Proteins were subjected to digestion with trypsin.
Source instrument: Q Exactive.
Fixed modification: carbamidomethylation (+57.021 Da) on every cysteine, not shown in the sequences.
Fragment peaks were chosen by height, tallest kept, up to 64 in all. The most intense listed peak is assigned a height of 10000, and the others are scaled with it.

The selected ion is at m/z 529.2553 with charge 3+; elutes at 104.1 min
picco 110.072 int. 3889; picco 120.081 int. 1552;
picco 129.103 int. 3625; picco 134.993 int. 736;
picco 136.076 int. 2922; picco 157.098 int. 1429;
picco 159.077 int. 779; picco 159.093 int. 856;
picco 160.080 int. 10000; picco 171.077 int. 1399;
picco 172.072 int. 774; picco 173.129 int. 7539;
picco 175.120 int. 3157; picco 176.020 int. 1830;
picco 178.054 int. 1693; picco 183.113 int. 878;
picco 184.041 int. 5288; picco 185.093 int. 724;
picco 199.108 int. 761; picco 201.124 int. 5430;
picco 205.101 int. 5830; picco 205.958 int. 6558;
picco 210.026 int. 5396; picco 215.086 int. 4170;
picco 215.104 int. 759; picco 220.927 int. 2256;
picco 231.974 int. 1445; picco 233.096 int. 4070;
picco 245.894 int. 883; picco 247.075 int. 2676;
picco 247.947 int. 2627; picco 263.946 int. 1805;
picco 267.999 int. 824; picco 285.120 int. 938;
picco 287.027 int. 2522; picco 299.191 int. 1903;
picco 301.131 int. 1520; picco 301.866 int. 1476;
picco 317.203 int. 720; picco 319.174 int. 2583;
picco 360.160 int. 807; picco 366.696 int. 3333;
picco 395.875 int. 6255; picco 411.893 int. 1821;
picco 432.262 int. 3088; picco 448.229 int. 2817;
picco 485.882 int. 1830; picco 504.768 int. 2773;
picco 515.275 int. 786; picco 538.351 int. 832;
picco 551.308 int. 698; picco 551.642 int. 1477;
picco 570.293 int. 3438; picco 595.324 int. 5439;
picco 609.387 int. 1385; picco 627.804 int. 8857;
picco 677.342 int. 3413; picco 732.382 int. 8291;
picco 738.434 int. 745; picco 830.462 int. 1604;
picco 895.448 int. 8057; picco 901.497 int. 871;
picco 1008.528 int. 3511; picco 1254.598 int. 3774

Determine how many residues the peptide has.
It has 13 residues.

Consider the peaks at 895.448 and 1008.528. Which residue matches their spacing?
That is a gap of 113.080, so it matches leucine or isoleucine (L/I) (residue mass 113.084).

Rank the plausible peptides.
MTVN[+0.9840]MIYHYLGSR (confidence 99%)

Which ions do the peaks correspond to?
175.120 [y(1)]; 319.174 [y(3)]; 432.262 [y(4)]; 595.324 [y(5)]; 732.382 [y(6)]; 366.696 [y(6) 2+]; 895.448 [y(7)]; 448.229 [y(7) 2+]; 1008.528 [y(8)]; 504.768 [y(8) 2+]; 570.293 [y(9) 2+]; 1254.598 [y(10)]; 627.804 [y(10) 2+]; 677.342 [y(11) 2+]; 233.096 [b(2)]; 215.086 [b(2)-H2O]; 205.101 [a(2)]; 173.129 [internal-TV-CO]; 183.113 [internal-TV-H2O]; 201.124 [internal-TV]; 215.104 [internal-VN[+0.9840]]; 247.075 [internal-N[+0.9840]M]; 301.131 [internal-YH]; 360.160 [internal-N[+0.9840]MI]; 110.072 [immonium H]; 136.076 [immonium Y]

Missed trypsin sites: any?
No, none.